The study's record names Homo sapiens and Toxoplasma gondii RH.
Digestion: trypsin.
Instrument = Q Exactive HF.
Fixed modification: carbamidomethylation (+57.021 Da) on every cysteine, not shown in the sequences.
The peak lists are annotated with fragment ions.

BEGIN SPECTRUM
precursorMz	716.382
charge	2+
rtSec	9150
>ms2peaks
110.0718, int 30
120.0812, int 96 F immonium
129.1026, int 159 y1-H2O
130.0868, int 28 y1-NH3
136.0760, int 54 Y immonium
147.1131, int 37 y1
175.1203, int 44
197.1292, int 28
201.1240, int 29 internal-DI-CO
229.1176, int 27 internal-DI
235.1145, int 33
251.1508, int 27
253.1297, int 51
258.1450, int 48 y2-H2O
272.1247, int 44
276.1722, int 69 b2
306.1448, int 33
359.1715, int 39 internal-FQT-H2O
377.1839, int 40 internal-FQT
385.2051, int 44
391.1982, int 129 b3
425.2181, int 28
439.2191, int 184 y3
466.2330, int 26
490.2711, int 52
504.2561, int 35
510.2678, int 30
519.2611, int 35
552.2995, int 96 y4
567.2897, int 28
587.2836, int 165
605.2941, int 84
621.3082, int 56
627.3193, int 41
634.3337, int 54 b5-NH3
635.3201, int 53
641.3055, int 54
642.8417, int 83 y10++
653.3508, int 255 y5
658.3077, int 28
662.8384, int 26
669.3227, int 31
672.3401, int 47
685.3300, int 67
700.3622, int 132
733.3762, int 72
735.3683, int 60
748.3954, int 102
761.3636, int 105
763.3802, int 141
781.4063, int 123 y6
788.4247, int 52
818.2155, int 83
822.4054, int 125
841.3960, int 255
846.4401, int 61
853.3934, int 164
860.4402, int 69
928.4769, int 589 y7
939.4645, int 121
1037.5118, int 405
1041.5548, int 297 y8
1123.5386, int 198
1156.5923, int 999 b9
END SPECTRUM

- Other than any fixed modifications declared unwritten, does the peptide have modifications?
  No modifications to list.

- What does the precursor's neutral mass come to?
  With 1.00728 as the proton mass, (m/z − 1.00728) × 2 = 1430.749 Da.

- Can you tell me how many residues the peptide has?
  11 residues long.

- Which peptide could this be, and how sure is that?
  FKDIFQTIYEK, 99%